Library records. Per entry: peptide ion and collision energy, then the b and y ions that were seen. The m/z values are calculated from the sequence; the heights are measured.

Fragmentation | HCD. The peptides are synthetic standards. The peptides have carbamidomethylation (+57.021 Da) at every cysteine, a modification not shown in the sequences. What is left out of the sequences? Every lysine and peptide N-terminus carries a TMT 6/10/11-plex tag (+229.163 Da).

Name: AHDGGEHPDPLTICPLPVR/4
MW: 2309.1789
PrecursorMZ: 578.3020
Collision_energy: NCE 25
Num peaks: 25
175.119 3 y1
291.192 11 y5 2+
371.207 10 y6 2+
371.240 12 y3
382.511 3 b9 3+
414.862 3 b10 3+
452.556 2 b11 3+
467.222 2 b7 2+
484.324 4 y4
486.239 8 b12 3+
523.933 1 b13 3+
553.293 3 b3
573.262 17 b9 2+
581.377 100 y5
621.789 3 b10 2+
678.331 21 b11 2+
712.696 1 b18 3+
728.855 39 b12 2+
741.408 28 y6
785.397 31 b13 2+
854.492 4 y7
865.412 8 b14 2+
933.438 3 b7
955.539 1 y8
1145.517 2 b9

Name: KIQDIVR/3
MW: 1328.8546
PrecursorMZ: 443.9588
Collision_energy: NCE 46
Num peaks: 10
175.119 100 y1
274.187 10 y2
294.218 17 b1 2+
350.760 13 b2 2+
387.271 41 y3
414.789 14 b3 2+
472.302 51 b4 2+
502.298 5 y4
630.357 6 y5
743.441 8 y6

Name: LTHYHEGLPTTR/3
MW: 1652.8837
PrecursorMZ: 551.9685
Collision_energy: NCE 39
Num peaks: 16
175.119 27 y1
291.184 16 b3 2+
343.254 21 b1
441.245 13 b5 2+
444.302 54 b2
455.741 24 y8 2+
474.267 47 y4
505.766 27 b6 2+
534.277 41 b7 2+
581.361 94 b3
590.819 12 b8 2+
644.373 100 y6
744.424 63 b4
773.415 80 y7
910.474 27 y8
1073.537 12 y9

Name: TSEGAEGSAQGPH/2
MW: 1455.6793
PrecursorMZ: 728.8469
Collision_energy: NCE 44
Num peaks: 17
156.077 100 y1
253.130 43 y2
310.151 14 y3
331.218 15 b1
418.250 11 b2
438.210 1 y4
509.247 2 y5
547.292 20 b3
604.314 24 b4
653.300 2 y7
675.351 29 b5
804.394 21 b6
861.415 21 b7
948.447 24 b8
1019.484 10 b9
1147.543 7 b10
1204.564 3 b11

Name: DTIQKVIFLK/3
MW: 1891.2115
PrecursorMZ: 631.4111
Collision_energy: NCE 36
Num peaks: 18
345.197 33 b1
376.276 73 y1
446.245 15 b2
489.360 35 y2
522.826 65 b5 2+
559.329 19 b3
572.361 100 b6 2+
628.903 68 b7 2+
636.428 76 y3
667.452 20 y7 2+
687.387 7 b4
702.437 47 b8 2+
723.994 14 y8 2+
749.512 54 y4
758.979 30 b9 2+
774.518 47 y9 2+
848.581 31 y5
1256.798 6 b7

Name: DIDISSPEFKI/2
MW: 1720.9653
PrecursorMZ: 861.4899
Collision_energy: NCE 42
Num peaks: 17
345.197 66 b1
458.281 12 b2
489.360 15 y2
573.308 100 b3
636.428 15 y3
686.392 15 b4
765.471 2 y4
773.424 13 b5
795.943 1 b10 2+
860.456 8 b6
862.524 17 y5
949.556 6 y6
1036.588 7 y7
1086.552 5 b8
1149.672 3 y8
1233.620 2 b9
1264.699 3 y9

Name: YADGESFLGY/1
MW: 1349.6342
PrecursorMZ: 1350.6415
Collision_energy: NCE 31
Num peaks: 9
393.234 28 b1
464.271 21 b2
579.298 100 b3
636.319 14 b4
765.362 51 b5
852.394 55 b6
999.462 57 b7
1112.546 37 b8
1169.568 18 b9

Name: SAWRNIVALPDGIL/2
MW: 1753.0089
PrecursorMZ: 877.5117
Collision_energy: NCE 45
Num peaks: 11
317.202 46 b1
388.239 100 b2
528.811 86 b7 2+
564.330 74 b8 2+
574.319 78 b3
620.872 18 b9 2+
730.420 22 b4
844.463 36 b5
957.547 26 b6
1056.615 36 b7
1127.652 24 b8

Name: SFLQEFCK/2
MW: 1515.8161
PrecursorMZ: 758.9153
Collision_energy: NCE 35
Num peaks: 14
317.202 100 b1
376.276 58 y1
464.271 98 b2
536.306 70 y2
577.355 88 b3
683.375 81 y3
705.413 77 b4
812.417 61 y4
834.456 77 b5
940.476 51 y5
981.524 23 b6
1053.560 30 y6
1141.555 10 b7
1200.628 19 y7

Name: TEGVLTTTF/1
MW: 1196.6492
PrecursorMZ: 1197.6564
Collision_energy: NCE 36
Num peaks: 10
166.086 1 y1
267.134 2 y2
331.218 21 b1
460.260 37 b2
517.282 92 b3
616.350 100 b4
729.434 53 b5
830.482 20 b6
931.530 5 b7
1032.578 3 b8

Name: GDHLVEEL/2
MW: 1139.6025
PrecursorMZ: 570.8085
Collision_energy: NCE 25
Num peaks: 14
132.102 13 y1
261.145 7 y2
326.684 52 b4 2+
376.219 45 b5 2+
390.187 8 y3
402.219 6 b2
440.740 76 b6 2+
489.255 3 y4
505.261 100 b7 2+
539.278 29 b3
652.362 30 b4
751.430 34 b5
880.473 10 b6
1009.515 2 b7